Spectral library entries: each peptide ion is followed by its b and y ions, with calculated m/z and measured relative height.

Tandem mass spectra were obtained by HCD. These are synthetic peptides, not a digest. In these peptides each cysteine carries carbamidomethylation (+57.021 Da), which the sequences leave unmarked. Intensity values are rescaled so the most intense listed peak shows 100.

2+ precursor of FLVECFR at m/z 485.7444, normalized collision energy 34
* 710.329 Th, 100 "y5+"
* 611.261 Th, 42 "y4+"
* 823.413 Th, 19 "y6+"
* 261.160 Th, 17 "b2+"
* 482.218 Th, 17 "y3+"
* 175.119 Th, 12 "y1+"
* 322.187 Th, 3 "y2+"

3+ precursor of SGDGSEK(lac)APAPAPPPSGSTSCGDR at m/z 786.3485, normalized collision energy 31
* 175.119 Th, 100 "y1+"
* 1140.517 Th, 26 "b12+"
* 804.337 Th, 24 "b8+"
* 972.427 Th, 18 "b10+"
* 533.184 Th, 10 "b6+"
* 839.331 Th, 8 "y8+"
* 367.154 Th, 8 "b7++"
* 451.199 Th, 6 "b9++"
* 733.300 Th, 5 "b7+"
* 486.717 Th, 5 "b10++"
* 1106.992 Th, 5 "y22++"
* 145.061 Th, 5 "b2+"
* 570.762 Th, 4 "b12++"
* 560.738 Th, 3 "y11++"
* 1023.416 Th, 3 "y10+"
* 174.087 Th, 3 "y3++"
* 788.368 Th, 2 "b17++"
* 402.672 Th, 2 "b8++"
* 901.390 Th, 2 "b9+"
* 260.088 Th, 1 "b3+"

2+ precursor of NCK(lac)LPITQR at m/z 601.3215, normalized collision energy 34
* 614.362 Th, 100 "y5+"
* 727.446 Th, 35 "y6+"
* 927.562 Th, 31 "y7+"
* 175.119 Th, 19 "y1+"
* 404.225 Th, 8 "y3+"
* 303.178 Th, 4 "y2+"
* 517.309 Th, 3 "y4+"
* 307.685 Th, 2 "y5++"

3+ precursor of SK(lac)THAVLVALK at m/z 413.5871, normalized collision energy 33
* 147.113 Th, 100 "y1+"
* 331.234 Th, 61 "y3+"
* 597.299 Th, 58 "b5+"
* 696.367 Th, 56 "b6+"
* 526.262 Th, 52 "b4+"
* 260.197 Th, 52 "y2+"
* 809.452 Th, 48 "b7+"
* 430.302 Th, 43 "y4+"
* 543.386 Th, 39 "y5+"
* 263.635 Th, 32 "b4++"
* 713.492 Th, 29 "y7+"
* 425.779 Th, 21 "y8++"
* 299.153 Th, 19 "b5++"
* 642.455 Th, 18 "y6+"
* 908.520 Th, 16 "b8+"
* 389.203 Th, 15 "b3+"
* 288.155 Th, 14 "b2+"
* 405.229 Th, 14 "b7++"
* 348.687 Th, 11 "b6++"
* 476.303 Th, 10 "y9++"
* 979.557 Th, 5 "b9+"
* 850.551 Th, 4 "y8+"
* 576.361 Th, 4 "y10++"